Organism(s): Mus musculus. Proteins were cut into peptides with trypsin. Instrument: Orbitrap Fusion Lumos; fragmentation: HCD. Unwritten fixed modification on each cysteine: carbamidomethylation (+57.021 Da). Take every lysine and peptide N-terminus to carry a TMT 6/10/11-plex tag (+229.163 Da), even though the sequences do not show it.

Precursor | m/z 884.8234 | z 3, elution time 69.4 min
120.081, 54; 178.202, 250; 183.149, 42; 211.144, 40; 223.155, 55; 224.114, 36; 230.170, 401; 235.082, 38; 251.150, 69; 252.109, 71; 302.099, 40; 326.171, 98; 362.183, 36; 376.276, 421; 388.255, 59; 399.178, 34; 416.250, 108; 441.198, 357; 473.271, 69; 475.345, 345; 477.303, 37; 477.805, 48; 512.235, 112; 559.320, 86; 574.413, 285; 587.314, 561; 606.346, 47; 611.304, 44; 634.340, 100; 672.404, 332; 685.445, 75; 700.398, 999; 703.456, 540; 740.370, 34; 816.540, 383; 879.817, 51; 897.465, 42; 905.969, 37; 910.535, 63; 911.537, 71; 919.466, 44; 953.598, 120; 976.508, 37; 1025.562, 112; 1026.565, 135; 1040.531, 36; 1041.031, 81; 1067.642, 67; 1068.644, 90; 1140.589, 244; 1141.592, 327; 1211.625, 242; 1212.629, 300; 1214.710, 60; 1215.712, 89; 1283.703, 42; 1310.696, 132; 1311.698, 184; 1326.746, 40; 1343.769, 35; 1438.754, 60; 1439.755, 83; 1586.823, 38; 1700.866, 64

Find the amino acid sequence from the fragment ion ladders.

Converting the precursor at m/z 884.8234 (3+) to neutral mass gives 2651.448 Da.

From a start of water plus a proton (19.018), the y ions read from the C-terminal end:
y1 376.276: +357.258 = K(+229.16)
y2 475.345: +99.069 = V
y3 574.413: +99.068 = V
y4 703.456: +129.043 = E
y5 816.540: +113.084 = L/I
y6 953.598: +137.058 = H
y7 1067.642: +114.044 = N
y8 1214.710: +147.068 = F
Difference between MH+ and the last y ion: 1437.75 = an unread stretch

For the b series, read from the N-terminus and start from a proton (1.007):
b1 416.250: +415.243 = W with the terminal +229.16
b2 473.271: +57.021 = G
b3 587.314: +114.043 = N
b4 700.398: +113.084 = L/I
b6 910.535: +210.137 = maybe L/I + P; order not shown
b7 1025.562: +115.027 = D
b8 1140.589: +115.027 = D
b9 1211.625: +71.036 = A
b10 1310.696: +99.071 = V
b11 1438.754: +128.058 = Q

What the steps support is WGNL<210.137>DDAVQFNHLEVVK; they leave the rest open. Leu and Ile weigh the same, so both are written L.

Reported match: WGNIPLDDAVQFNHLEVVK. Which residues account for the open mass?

- PL: calculated 210.137, observed 210.137
The whole peptide comes to 2651.448 Da, against 2651.448 measured.

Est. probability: 99%
What each peak is: b4 (700.398) | b3 (587.314) | y4 (703.456) | y1 (376.276) | whole tag (230.170) | y5 (816.540) | internal-PLDD (441.198) | y2 (475.345) | a4 (672.404) | b8 isotope (1141.592) | b9 isotope (1212.629) | y3 (574.413) | b8 (1140.589) | b9 (1211.625) | b10 isotope (1311.698) | b7 isotope (1026.565) | b10 (1310.696) | y6 (953.598) | b7 (1025.562) | internal-PLDDA (512.235) | b1 (416.250) | internal-PLD (326.171) | y8 isotope (1215.712) | a3 (559.320) | b11 isotope (1439.755) | y4-18 (685.445) | internal-NH (252.109) | b6 isotope (911.537) | internal-HL (251.150) | b2 (473.271) | y7 (1067.642) | b6 (910.535) | b11 (1438.754) | y8 (1214.710) | a1 (388.255) | internal-HL-28 (223.155) | imm(F) (120.081) | internal-PLDDAV (611.304) | internal-IP-28 (183.149) | internal-IP (211.144) | internal-DDA (302.099) | y6^2 (477.303) | internal-NH-28 (224.114) | internal-FNH (399.178)